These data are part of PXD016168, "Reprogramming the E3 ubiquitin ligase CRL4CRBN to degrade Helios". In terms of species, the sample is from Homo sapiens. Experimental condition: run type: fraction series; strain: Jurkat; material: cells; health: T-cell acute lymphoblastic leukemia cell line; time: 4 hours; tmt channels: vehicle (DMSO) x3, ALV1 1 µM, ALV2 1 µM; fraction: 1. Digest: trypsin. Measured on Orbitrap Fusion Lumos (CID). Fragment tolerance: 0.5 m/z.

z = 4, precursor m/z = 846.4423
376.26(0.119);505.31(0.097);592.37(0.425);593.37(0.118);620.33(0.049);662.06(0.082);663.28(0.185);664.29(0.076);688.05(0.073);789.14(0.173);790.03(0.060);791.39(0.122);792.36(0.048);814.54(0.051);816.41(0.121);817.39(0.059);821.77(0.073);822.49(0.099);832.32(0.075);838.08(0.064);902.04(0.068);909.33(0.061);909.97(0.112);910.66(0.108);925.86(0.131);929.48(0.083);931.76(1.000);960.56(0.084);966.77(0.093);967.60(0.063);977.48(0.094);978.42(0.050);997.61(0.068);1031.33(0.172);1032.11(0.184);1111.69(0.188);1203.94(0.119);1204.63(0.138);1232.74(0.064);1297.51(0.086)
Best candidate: [TMT6plex]-GFGEPVLPRPPSLIQNEC[Carbamidomethyl]GQGEQASEK[TMT6plex]
Conf.: 0.99
Other possibilities: -
Modifications: a TMT 6/10/11-plex tag on the N-terminus, carbamidomethylation on C18 and a TMT 6/10/11-plex tag on K27
Calculated mass: 3381.7393 Da
Matched intensity: 48%
Observed mass: 3381.740 Da
Fragment matches:
376.26(0.119) y1;505.31(0.097) y2;592.37(0.425) y3;593.37(0.118) y3 M+1;620.33(0.049) b4;662.06(0.082) y10++;663.28(0.185) y4;664.29(0.076) y4 M+1;688.05(0.073) n/a;789.14(0.173) b13++;790.03(0.060) n/a;791.39(0.122) y5;792.36(0.048) y5 M+1;814.54(0.051) n/a;816.41(0.121) b6;817.39(0.059) b6 M+1;821.77(0.073) n/a;822.49(0.099) n/a;832.32(0.075) n/a;838.08(0.064) n/a;902.04(0.068) n/a;909.33(0.061) n/a;909.97(0.112) b15++;910.66(0.108) n/a;925.86(0.131) n/a;929.48(0.083) b7;931.76(1.000) n/a;960.56(0.084) y15++;966.77(0.093) b16++;967.60(0.063) n/a;977.48(0.094) y7;978.42(0.050) y7 M+1;997.61(0.068) n/a;1031.33(0.172) b17++;1032.11(0.184) n/a;1111.69(0.188) n/a;1203.94(0.119) b20++;1204.63(0.138) n/a;1232.74(0.064) n/a;1297.51(0.086) n/a